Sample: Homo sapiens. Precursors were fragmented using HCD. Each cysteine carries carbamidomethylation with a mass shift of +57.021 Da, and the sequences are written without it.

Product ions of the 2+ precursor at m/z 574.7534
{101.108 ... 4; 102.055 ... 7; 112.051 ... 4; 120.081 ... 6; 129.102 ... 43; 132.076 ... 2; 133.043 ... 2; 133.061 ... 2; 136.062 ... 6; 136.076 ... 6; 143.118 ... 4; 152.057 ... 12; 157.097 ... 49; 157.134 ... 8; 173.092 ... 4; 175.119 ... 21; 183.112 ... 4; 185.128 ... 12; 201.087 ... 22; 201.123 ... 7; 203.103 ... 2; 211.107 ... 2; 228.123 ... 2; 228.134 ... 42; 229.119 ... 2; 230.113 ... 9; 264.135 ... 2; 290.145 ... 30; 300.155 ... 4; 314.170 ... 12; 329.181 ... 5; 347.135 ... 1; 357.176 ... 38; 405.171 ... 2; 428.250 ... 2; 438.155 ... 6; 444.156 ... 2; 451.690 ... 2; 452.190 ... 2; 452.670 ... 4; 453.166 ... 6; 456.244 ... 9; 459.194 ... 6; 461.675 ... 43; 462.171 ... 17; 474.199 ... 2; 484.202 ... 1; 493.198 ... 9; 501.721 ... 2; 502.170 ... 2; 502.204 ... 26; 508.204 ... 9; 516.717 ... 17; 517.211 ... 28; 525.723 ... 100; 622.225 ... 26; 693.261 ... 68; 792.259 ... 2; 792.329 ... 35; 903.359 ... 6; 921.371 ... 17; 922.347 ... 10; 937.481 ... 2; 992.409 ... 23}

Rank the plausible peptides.
[Carbamyl]-LAEVACGDDR - 99%

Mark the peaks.
mz,ion
102.055,immonium E
129.102,a1+
133.043,immonium C(cam)
157.097,b1+
173.092,int. AE-CO
175.119,y1+
201.087,int. AE
201.123,int. EV-CO
211.107,int. EV-H2O
228.134,b2+
229.119,int. EV
290.145,y2+
300.155,int. AEV
329.181,a3+
347.135,y6++
357.176,b3+
405.171,y3+
428.250,a4+
456.244,b4+
622.225,y5+
693.261,y6+
792.329,y7+
903.359,y8-H2O+
921.371,y8+
992.409,y9+

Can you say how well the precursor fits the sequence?
The theoretical value, m/z 574.7537, yields a relative error of -0.5 ppm.